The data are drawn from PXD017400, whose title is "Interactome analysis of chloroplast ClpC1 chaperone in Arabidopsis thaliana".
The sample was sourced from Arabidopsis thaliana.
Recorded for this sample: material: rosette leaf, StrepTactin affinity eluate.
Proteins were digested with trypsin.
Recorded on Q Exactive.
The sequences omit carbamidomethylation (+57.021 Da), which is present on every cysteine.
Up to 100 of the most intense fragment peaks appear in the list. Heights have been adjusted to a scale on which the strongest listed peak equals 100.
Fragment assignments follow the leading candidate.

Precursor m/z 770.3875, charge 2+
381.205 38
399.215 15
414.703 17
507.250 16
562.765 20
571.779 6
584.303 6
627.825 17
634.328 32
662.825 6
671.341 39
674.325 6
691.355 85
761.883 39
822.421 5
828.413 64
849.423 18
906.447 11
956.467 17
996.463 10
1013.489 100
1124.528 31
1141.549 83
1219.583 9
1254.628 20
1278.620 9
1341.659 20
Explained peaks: 634.328 y5, 691.355 y6 +G, 828.413 y7 +H, 414.703 y7++, 956.467 y8 +Q, 1013.489 y9 +G, 507.250 y9++, 1141.549 y10 +Q, 1254.628 y11 +L, 627.825 y11++, 1341.659 y12 +S, 671.341 y12++, 584.303 b6, 849.423 b8 +QH, 906.447 b9 +G, 1278.620 b12 +PFQ, 674.325 y6-NH3, 996.463 y9-NH3, 1124.528 y10-NH3, 562.765 y10-NH3++, 662.825 y12-NH3++, 761.883 precursor-NH3++
Top candidate: (fo)-AVSLQGQHGPFQSR
Confidence: 85%
Modifications: formylation on the N-terminus
Molecular formula: C66H102N22O21
Calculated monoisotopic mass: 1538.7590 Da
Precursor error: +0.9 ppm
Matched intensity: 90%
Backbone bonds with an ion: 9 of 13
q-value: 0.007
Stretches of unproven order: A1-V2, P10-Q12, S13-R14